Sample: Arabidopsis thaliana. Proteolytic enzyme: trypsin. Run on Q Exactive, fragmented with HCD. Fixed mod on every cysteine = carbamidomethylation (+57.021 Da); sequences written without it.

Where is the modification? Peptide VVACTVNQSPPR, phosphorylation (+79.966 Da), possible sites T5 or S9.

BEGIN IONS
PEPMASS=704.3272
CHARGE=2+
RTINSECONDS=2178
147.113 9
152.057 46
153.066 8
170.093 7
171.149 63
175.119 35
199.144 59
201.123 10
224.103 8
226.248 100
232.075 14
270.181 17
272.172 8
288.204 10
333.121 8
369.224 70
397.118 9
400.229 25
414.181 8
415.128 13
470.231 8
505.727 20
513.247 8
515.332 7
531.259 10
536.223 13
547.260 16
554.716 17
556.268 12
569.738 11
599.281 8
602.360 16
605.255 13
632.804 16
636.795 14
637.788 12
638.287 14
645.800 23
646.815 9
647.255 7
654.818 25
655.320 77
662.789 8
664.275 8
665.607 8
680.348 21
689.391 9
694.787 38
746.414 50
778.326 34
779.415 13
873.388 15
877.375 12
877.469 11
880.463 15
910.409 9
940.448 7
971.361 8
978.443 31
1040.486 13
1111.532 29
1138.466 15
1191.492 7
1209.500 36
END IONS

Putting the modification on S9 matches b5 at 531.259, y4 at 536.223 and y6 at 778.326; putting it on T5 does not. The peptide is VVACTVNQS[Phospho]PPR, with the modification on S9.

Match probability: 0.99
Peak labels: [(369.224, "y3"), (171.149, "a2"), (199.144, "b2"), (1209.500, "y10"), (175.119, "y1"), (778.326, "y6"), (978.443, "y8"), (1111.532, "y10-H3PO4"), (680.348, "y6-H3PO4"), (270.181, "b3"), (880.463, "y8-H3PO4"), (1138.466, "y9"), (232.075, "internal AC"), (605.255, "y10++"), (1040.486, "y9-H3PO4"), (779.415, "y7-H3PO4"), (536.223, "y4"), (556.268, "y10-H3PO4++"), (569.738, "y9++"), (201.123, "internal TV"), (531.259, "b5"), (664.275, "y5"), (272.172, "y2"), (333.121, "internal ACT"), (513.247, "b5-H2O"), (1191.492, "y10-H2O"), (647.255, "y5-NH3")]